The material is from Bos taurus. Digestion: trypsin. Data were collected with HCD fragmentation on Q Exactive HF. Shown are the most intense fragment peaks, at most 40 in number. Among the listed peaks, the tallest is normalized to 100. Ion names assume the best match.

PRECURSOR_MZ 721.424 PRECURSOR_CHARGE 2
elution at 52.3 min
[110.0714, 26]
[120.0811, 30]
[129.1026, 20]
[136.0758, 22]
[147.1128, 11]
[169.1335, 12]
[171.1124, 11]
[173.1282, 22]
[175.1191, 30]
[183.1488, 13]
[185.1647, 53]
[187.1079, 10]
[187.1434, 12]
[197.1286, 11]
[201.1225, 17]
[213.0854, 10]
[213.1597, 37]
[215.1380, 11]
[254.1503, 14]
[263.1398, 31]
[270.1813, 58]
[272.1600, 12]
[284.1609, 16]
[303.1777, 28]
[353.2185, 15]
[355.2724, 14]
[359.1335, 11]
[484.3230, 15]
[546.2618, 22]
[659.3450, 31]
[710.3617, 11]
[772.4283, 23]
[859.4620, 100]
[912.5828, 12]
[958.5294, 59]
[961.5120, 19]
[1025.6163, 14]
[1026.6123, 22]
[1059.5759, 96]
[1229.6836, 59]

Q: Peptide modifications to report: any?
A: None to report.

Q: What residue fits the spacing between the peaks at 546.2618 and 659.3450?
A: Subtraction gives 113.0832, which matches the residue mass of leucine or isoleucine (L/I) (113.0841).

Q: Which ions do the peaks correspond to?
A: 171.1124 = int. LG | 173.1282 = int. TV-CO | 175.1191 = y1 | 185.1647 = a2 | 187.1079 = int. VS | 187.1434 = int. LT-CO | 197.1286 = int. LT-H2O | 201.1225 = int. TV | 213.1597 = b2 | 215.1380 = int. LT | 254.1503 = int. GLT-H2O | 270.1813 = b3 | 272.1600 = int. GLT | 303.1777 = y3 | 546.2618 = y5 | 659.3450 = y6 | 772.4283 = y7 | 859.4620 = y8 | 958.5294 = y9 | 1059.5759 = y10 | 1229.6836 = y12

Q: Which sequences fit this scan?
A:
1. VLGLTVSLIQDAGR [very high, 99%]

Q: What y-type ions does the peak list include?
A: y1, y3, y5, y6, y7, y8, y9, y10 and y12.

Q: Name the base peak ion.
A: m/z 859.4620 is assigned as y8, that is, the last 8 residues (SLIQDAGR), charge 1+.